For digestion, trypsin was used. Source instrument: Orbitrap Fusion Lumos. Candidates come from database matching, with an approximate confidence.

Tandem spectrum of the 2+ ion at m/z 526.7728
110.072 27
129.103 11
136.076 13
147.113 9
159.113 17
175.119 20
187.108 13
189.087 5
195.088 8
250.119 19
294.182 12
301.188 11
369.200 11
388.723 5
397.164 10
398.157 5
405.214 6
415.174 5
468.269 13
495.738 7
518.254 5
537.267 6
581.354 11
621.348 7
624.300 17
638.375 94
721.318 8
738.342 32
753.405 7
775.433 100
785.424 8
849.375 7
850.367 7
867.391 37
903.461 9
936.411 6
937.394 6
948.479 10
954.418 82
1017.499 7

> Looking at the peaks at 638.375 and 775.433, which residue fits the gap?
The two peaks differ by 137.058; this matches histidine (H), residue mass 137.059.

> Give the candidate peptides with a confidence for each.
NYHGLVGHR
ID confidence: 0.99
Next best: none found

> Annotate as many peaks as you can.
175.119: y1
369.200: y3
468.269: y4
581.354: y5
638.375: y6
775.433: y7
415.174: b3
621.348: y6-NH3
397.164: b3-H2O
250.119: a2
195.088: int HG
110.072: imm H
136.076: imm Y

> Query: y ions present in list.
y1, y3, y4, y5, y6 and y7.

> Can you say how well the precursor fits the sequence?
The m/z should be 526.7729 in theory, so the error is -0.1 ppm.

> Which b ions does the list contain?
b3.

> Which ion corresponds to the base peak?
For m/z 775.433, the assignment is y7: the last 7 residues (HGLVGHR), charge 1+.